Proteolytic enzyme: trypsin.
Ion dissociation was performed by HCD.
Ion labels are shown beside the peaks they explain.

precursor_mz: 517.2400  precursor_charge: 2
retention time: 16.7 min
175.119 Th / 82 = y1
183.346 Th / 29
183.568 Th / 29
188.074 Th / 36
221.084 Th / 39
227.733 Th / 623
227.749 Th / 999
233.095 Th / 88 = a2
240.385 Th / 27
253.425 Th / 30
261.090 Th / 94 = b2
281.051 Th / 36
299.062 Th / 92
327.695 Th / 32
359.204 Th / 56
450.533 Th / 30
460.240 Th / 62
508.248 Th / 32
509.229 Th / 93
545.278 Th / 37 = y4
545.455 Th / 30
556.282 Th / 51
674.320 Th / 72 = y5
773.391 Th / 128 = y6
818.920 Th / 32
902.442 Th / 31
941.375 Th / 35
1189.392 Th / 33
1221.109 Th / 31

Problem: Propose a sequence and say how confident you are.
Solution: MEVEQQNR
Chance of being right: 99%
Runners-up: nothing close

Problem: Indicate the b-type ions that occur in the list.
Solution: b2.

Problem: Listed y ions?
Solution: y1, y4, y5 and y6.

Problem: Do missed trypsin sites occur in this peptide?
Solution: The peptide contains none.

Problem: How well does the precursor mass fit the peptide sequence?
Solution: From the calculated m/z, 517.2402, an error of -0.4 ppm follows.